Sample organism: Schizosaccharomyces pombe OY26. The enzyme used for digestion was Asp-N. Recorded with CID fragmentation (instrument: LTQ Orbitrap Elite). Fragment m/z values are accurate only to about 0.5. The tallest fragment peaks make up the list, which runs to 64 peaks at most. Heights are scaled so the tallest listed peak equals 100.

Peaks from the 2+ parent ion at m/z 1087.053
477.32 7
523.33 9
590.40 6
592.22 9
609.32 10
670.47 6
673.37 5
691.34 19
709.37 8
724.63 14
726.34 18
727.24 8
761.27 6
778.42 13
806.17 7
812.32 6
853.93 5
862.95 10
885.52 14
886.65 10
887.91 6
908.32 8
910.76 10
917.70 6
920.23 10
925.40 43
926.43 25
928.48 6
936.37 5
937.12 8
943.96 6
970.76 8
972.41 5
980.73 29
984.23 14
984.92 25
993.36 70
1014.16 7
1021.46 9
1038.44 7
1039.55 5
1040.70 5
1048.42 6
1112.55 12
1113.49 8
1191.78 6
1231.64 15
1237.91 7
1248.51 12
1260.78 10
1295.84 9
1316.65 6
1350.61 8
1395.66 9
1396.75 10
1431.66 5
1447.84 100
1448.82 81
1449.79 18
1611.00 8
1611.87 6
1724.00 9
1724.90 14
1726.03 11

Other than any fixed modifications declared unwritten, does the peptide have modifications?
The answer is no.

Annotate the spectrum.
691.34 [y6]; 778.42 [y7]; 925.40 [y8]; 1038.44 [y9]; 1350.61 [y13]; 1447.84 [y14]; 724.63 [y14++]; 1724.90 [y16]; 936.37 [y17++]; 726.34 [b6]; 1248.51 [b12]; 1395.66 [b13]; 1724.00 [b16]; 993.36 [b18++]; 673.37 [y6-H2O]; 761.27 [y7-NH3]; 908.32 [y8-NH3]; 709.37 [b6-NH3]; 920.23 [b9-NH3]; 1231.64 [b12-NH3]; 1021.46 [y9-NH3 or b19++]; 727.24 [b6 M+1]; 926.43 [y8 M+1]; 1039.55 [y9 M+1]; 1396.75 [b13 M+1]; 1448.82 [y14 M+1]; 1726.03 [y16 M+1]

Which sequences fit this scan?
DVSFNYPGGPTIFSKLNFGL - confident

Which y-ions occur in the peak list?
y6, y7, y8, y9, y13, y14, y16 and y17.

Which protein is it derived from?
Uncharacterized ABC transporter ATP-binding protein C825.01 (SPCC825.01, Q9USH9), residues 598 to 617.

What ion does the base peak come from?
The peak at m/z 1447.84 belongs to y14, i.e. the last 14 residues (PGGPTIFSKLNFGL), charge 1+.